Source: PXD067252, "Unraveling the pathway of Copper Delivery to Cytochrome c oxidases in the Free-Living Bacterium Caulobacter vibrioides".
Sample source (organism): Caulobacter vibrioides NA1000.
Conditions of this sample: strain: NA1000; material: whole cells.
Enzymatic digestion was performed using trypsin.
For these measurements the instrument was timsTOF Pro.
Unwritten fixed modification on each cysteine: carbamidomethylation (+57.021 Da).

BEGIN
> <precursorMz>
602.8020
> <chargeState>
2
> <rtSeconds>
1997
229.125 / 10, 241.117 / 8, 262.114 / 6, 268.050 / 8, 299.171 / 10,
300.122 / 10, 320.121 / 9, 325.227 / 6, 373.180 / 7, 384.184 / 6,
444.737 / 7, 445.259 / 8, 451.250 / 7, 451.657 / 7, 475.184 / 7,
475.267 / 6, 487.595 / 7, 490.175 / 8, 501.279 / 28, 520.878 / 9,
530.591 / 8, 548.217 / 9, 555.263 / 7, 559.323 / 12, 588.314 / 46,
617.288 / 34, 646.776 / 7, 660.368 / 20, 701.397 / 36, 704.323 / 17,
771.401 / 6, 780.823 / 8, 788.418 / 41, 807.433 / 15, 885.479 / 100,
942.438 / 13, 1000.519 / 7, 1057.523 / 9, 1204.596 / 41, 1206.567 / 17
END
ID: FGDPSLSGPTAR [99%]
Molecular formula: C52H81N15O18
Calculated monoisotopic mass: 1203.5884 Da
Error: +0.9 ppm
Share of listed intensity explained: 60%
Species: Caulobacter vibrioides
Specificity: one end was not made by the enzyme
Residues whose order the peaks leave open: G8-R12
Peak identities: 885.48 [y(9)+]; 588.31 [y(6)+]; 1204.60 [p+]; 788.42 [y(8)+]; 701.40 [y(7)+]; 617.29 [b(6)+]; 501.28 [y(5)+]; 704.32 [b(7)+]; 1057.52 [y(11)+]; 320.12 [b(3)+]; 1000.52 [y(10)+]; 771.40 [y(8)-NH3+]